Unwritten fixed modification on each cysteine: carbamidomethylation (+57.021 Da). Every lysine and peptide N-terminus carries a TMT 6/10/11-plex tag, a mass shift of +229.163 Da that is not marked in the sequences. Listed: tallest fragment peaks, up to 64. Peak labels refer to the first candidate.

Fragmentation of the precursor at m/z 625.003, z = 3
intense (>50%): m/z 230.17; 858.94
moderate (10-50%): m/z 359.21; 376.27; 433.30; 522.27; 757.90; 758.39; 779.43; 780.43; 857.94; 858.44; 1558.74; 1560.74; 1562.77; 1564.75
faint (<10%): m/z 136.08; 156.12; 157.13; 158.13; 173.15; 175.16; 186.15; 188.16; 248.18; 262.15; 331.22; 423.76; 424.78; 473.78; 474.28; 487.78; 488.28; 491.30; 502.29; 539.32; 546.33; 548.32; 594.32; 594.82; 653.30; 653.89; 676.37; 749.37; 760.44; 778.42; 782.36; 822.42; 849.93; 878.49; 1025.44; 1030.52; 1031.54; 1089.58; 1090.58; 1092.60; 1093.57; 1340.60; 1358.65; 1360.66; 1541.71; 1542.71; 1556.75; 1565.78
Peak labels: 376.27 y1 +K | 491.30 y2 +D | 424.78 y3^2+ +K | 546.33 y5^2+ +NE | 676.37 y7^2+ +ME | 757.90 y8^2+ +Y | 359.21 b1 +E | 522.27 b2 +Y | 782.36 b4 +ME | 1025.44 b6 +NE | 749.37 b8^2+ +KD | 331.22 a1 | 136.08 imm. Y | 230.17 intact tag
Candidate sequences:
  EYMENEKDK [0.99]
Elemental formula: C73[13C]12H136N15[15N]3O26S | Theoretical neutral mass: 1871.9907 Da | Bonds covered: 6 of 8 | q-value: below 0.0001 | Order taken from the database: M3-E4, N5-E6

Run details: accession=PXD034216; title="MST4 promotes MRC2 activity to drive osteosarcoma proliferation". The sample was prepared from Homo sapiens. Recorded for this sample: strain: SaOS-2; material: osteosarcoma cells; tmt mix: MST4 overexpression and empty vector control, three replicates each. Cleaved with trypsin. Instrument: Orbitrap Fusion; fragmentation: HCD.